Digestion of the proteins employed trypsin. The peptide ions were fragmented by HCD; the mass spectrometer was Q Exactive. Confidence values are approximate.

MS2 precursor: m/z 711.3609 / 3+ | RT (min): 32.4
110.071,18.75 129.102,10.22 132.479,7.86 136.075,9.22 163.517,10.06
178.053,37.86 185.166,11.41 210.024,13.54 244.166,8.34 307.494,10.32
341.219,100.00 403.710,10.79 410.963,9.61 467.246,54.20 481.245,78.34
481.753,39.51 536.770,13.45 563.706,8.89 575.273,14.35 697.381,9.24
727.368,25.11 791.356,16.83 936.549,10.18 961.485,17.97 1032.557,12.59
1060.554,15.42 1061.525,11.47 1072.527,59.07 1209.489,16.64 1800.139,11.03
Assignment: TPRPTSSPHVPAITDGQENK
P(correct): 0.90
Bonds covered: 5 of 19
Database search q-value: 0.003
Residues the ladder does not order: T1-S7, P8-H9, P11-I13, T14-D15, G16-K20
Labelled peaks: 110.071: imm H | 129.102: y1-H2O | 403.710: b8-H2O^2 | 481.245: b9^2 | 536.770: y10^2 | 575.273: y5 | 727.368: b7 | 791.356: y7 | 961.485: b9 | 1032.557: a10 | 1060.554: b10 | 1072.527: y10